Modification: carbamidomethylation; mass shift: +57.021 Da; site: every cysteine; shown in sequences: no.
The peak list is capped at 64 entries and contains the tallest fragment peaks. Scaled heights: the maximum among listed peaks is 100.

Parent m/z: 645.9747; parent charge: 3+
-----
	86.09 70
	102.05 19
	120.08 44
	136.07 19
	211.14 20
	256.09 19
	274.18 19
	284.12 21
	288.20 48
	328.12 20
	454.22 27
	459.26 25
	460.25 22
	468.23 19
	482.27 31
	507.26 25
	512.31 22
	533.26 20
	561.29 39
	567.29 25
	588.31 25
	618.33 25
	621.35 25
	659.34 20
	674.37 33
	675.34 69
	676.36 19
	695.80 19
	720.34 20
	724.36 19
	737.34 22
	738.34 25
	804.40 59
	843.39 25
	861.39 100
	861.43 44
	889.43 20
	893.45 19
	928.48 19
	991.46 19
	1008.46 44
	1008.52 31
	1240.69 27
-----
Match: GPELLTMWFGESEANVR
Confidence: high
Competing matches: none close
Chemical formula: C86H130N22O27S
Theoretical neutral mass: 1934.9196 Da
Matched intensity: 31%
Bond coverage: 5 of 16
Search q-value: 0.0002
Protein: Transitional endoplasmic reticulum ATPase (VCP, P55072)
Protein positions: 544-560
Residues whose order the peaks leave open: G1-W8, E13-R17
Identified fragments: 588.31 y5 | 675.34 y6 | 804.40 y7 | 861.39 y8 | 1008.46 y9 | 928.48 b8 | 843.39 y8-H2O | 991.46 y9-NH3 | 724.36 b7-H2O | 102.05 Imm-E

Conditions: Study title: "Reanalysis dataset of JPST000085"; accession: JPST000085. The analysed material came from Homo sapiens. Experimental condition: strain: 585A1 induced pluripotent stem cell line; material: cells. Protease: trypsin. Instrument | TripleTOF 5600.